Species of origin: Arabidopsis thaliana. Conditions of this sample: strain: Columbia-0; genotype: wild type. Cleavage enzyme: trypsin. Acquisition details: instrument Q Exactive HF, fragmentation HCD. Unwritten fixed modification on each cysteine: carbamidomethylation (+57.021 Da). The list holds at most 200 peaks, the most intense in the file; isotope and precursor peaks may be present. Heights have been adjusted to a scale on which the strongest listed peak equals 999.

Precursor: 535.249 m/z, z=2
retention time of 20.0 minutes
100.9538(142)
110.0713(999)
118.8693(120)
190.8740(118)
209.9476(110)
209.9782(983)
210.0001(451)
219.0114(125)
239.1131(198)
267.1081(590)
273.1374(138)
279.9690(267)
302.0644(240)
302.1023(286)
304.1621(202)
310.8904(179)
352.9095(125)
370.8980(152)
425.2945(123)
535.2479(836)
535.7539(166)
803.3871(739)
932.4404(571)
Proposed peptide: HEEGAIEER (90%)
PTMs: none | Matched intensity: 55% | Backbone bonds with an ion: 3 of 8 | Residues whose order the peaks leave open: E3-E7, E8-R9
Explained peaks: [(110.0713, "Imm-H"), (239.1131, "a2"), (267.1081, "b2"), (304.1621, "y2"), (535.2479, "prec(2+)"), (535.7539, "prec(2+) 13C"), (803.3871, "y7"), (932.4404, "y8")]